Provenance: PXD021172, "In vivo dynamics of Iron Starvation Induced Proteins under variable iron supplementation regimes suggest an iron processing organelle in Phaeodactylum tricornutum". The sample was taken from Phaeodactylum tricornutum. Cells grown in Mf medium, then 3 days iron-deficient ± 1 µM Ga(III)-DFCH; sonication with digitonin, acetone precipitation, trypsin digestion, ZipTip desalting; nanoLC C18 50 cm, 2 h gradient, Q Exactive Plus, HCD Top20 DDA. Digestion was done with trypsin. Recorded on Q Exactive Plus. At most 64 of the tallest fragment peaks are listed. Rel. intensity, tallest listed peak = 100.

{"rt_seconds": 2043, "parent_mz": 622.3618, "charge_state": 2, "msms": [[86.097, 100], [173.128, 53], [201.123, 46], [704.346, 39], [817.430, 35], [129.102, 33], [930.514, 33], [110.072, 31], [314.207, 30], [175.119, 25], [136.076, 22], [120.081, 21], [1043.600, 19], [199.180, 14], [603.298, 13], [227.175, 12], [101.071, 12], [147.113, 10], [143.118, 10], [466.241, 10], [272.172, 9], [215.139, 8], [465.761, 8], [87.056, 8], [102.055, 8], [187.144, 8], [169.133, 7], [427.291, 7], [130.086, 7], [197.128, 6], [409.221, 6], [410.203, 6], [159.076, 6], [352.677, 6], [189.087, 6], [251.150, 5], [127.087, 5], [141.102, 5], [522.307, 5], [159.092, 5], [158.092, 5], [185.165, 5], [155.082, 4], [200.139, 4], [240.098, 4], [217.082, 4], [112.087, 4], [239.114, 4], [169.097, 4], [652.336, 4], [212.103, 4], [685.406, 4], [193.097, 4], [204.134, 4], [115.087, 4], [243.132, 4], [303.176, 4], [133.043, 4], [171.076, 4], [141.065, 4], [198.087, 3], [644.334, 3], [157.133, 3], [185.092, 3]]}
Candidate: SIILITHYQR
Probability: 0.99
Modified residues: none; Calculated mass: 1242.7085 Da; Explained intensity: 71%; Backbone bonds with an ion: 8 of 9; Source protein: Iron-sulfur cluster formation ABC transporter ATP-binding subunit (sufC, A0A6B9XU34); Species: Phaeodactylum tricornutum; Observed mass: 1242.709 Da
Annotated peaks: 86.097 = imm L/I | 101.071 = imm Q | 110.072 = imm H | 112.087 = imm R-17 | 136.076 = imm Y | 158.092 = y1-17 | 173.128 = a2 | 175.119 = y1 | 187.144 = int. IT-28 | 197.128 = int. IT-18 | 199.180 = int. II-28 | 201.123 = b2 | 215.139 = int. IT | 227.175 = int. II | 239.114 = int. TH | 303.176 = y2 | 314.207 = b3 | 352.677 = y5(2+) | 409.221 = y6(2+) | 427.291 = b4 | 465.761 = y7(2+) | 466.241 = y3 | 522.307 = y8(2+) | 603.298 = y4 | 704.346 = y5 | 817.430 = y6 | 930.514 = y7 | 1043.600 = y8